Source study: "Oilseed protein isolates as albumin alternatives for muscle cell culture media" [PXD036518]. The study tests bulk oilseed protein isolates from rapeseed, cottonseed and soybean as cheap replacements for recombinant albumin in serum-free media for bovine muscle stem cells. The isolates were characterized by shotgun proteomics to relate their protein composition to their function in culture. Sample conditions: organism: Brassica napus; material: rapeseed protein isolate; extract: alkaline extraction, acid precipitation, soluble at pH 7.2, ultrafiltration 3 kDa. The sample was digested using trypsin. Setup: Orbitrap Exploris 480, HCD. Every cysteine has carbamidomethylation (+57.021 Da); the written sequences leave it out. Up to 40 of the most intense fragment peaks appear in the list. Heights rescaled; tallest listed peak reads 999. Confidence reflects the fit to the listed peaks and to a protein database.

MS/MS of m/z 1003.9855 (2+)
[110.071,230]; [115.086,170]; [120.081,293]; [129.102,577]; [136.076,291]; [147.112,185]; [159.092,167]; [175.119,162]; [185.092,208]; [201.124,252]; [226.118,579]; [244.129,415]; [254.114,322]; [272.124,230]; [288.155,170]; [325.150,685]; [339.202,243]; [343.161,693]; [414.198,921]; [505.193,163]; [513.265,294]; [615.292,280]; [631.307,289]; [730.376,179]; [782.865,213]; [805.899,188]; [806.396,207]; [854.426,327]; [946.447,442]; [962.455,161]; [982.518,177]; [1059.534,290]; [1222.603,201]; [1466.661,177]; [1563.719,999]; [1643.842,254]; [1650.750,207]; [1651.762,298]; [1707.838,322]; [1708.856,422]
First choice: GVSLSPDEYITDVTGYYK
Chance of being right: 99%
Mods: none
Chemical formula: C91H135N19O32
Theoretical neutral mass: 2005.9521 Da
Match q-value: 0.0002
Neutral mass: 2005.956 Da
Order taken from the database: G1-S3, D7-E8, T11-D12, T14-Y17
Fragment ions:
147.11 y1 +K
631.31 y5
730.38 y6 +V
946.45 y8 +TD
1059.53 y9 +I
1222.60 y10 +Y
1466.66 y12 +DE
1563.72 y13 +P
1650.75 y14 +S
244.13 b3 +GVS
226.12 b3-H2O
339.20 b4-H2O
129.10 a2
288.16 int SLS
505.19 int PDEY
136.08 Y immonium
1651.76 y14 iso1